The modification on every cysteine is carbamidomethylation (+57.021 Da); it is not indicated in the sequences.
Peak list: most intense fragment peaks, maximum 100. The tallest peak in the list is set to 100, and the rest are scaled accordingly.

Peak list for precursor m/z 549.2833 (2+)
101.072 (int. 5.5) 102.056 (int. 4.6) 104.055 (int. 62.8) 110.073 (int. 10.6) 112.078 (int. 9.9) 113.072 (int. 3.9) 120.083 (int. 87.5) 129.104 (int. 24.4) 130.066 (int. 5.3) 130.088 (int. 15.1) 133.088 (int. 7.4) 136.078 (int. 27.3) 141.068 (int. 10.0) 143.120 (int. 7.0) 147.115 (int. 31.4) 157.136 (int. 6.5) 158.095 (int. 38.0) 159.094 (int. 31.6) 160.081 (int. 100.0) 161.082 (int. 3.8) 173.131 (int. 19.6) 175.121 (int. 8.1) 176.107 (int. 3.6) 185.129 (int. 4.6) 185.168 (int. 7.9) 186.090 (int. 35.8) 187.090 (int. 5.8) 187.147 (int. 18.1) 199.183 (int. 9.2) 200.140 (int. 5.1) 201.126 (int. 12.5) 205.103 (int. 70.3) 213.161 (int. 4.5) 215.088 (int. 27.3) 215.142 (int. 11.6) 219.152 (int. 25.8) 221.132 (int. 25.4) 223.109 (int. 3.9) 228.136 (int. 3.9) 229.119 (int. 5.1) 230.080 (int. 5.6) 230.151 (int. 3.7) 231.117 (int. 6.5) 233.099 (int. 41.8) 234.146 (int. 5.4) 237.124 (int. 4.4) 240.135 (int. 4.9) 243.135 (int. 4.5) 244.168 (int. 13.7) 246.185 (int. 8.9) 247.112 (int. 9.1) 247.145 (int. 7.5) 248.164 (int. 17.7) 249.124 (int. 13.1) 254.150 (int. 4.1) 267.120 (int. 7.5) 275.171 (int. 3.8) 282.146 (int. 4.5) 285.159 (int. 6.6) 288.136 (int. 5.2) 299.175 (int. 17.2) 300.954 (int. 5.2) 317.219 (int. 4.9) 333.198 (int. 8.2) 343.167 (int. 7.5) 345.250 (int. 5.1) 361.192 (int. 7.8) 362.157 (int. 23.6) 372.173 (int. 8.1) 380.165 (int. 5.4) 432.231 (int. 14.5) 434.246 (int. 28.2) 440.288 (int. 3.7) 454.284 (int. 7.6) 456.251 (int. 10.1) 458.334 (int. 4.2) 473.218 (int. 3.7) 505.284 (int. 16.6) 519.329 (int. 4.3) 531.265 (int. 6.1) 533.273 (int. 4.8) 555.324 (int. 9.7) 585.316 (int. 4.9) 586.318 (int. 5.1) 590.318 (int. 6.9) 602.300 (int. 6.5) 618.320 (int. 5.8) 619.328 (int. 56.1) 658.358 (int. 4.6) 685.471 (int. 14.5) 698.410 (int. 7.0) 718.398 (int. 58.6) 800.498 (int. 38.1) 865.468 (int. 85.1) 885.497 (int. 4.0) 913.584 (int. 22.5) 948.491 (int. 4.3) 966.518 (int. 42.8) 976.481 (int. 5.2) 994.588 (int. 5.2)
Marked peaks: imm. M = 104.055; imm. F = 120.083; y1-H2O+ = 129.104; y1-NH3+ = 130.088; y1+ = 147.115; imm. W = 159.094; a2+ = 205.103; b2-H2O+ = 215.088; int(FV-CO) = 219.152; int(TF-CO) = 221.132; y2-H2O+ = 230.151; int(TF-H2O) = 231.117; b2+ = 233.099; int(FV) = 247.145; y2+ = 248.164; int(TF) = 249.124; int(VNA) = 285.159; int(WT) = 288.136; int(FVN) = 361.192; b3-H2O+ = 362.157; int(NAW) = 372.173; b3+ = 380.165; int(FVNA) = 432.231; y3+ = 434.246; int(NAWT) = 473.218; y4+ = 505.284; y5-NH3+ = 602.300; y5+ = 619.328; y6+ = 718.398; y7+ = 865.468; y8+ = 966.518
Likeliest peptide: MTFVNAWTK (confident)
Modifications: none
Calculated monoisotopic mass: 1096.5376 Da
Bond coverage: 8 of 8
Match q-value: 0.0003
Protein match: Uncharacterized protein (CKN69_12795, A0A7Z8CWR6)
Location: 69-77
Neutral mass: 1096.552 Da
Another precursor seems to contribute: NAIDGGILVVK [z=2] - b2+ = 186.090; y2+ = 246.185; b3+ = 299.175; y7+ = 685.471; y8+ = 800.498; y9+ = 913.584

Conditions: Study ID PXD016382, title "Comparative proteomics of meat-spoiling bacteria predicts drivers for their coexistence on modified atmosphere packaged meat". Conditions of this sample: material: bacterial cells; medium: meat simulation medium; time: exponential growth phase. Enzyme used for proteolysis: trypsin. For these measurements the instrument was Q Exactive HF-X and fragmentation was done by HCD.